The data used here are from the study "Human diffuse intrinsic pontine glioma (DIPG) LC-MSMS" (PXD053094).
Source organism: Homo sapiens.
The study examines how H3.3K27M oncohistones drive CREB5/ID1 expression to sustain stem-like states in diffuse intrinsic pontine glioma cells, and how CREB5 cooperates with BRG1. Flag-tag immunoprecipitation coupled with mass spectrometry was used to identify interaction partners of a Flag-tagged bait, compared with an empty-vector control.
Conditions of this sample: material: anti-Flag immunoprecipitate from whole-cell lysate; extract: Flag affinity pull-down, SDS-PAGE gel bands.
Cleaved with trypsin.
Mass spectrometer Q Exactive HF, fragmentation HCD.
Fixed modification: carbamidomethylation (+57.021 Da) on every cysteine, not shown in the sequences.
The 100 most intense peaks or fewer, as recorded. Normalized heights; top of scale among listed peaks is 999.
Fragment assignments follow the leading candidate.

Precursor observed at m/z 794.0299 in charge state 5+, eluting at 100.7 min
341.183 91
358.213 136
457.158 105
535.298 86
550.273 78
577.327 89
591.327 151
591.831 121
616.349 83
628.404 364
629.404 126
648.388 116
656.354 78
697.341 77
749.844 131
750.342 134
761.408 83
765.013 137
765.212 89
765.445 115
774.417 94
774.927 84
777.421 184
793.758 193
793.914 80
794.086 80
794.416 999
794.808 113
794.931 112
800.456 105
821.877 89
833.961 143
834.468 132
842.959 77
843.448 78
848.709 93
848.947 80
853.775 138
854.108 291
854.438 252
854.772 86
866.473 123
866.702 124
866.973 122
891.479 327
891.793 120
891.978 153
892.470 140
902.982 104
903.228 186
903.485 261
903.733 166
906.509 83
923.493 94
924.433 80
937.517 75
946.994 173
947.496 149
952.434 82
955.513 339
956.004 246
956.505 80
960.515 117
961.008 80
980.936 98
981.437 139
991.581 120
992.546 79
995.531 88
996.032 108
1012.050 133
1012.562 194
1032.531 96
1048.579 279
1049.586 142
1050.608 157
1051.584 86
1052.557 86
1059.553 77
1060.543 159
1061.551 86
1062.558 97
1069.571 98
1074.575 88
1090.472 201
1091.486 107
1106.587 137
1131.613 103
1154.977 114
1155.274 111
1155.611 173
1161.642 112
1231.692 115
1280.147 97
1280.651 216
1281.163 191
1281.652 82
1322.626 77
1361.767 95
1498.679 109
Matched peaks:
  628.404 y6
  1048.579 y10
  1161.642 y11
  1361.767 y13
  774.417 y14^2
  842.959 y15^2
  995.531 y18^2
  1280.147 y23^2
  853.775 y23^3
  891.479 y24^3
  1069.571 y29^3
  358.213 b3
  591.327 b11^2
  833.961 y15-H2O^2
  866.473 b16-NH3^2
  923.493 b17-H2O^2
  1059.553 b20-NH3^2
  457.158 int. PDED
  591.831 b11^2+i
  629.404 y6+i
  834.468 y15-H2O^2+i
  854.108 y23^3+i
  854.438 y23^3+2i
  854.772 y23^3+3i
  866.973 b16-NH3^2+i
  996.032 y18^2+i
  1049.586 y10+i
  1280.651 y23^2+i
  1281.163 y23^2+2i
Candidates:
#1 FPIFAALLGNHILPDEDLASFHWSLLGPEHPLASLK, probability 90%
Molecular formula: C189H281N45O49; Monoisotopic mass: 3965.0880 Da; Share of listed intensity explained: 32%; Bonds covered: 12 of 35; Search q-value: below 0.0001; Protein's organism: Homo sapiens; Neutral mass: 3965.113 Da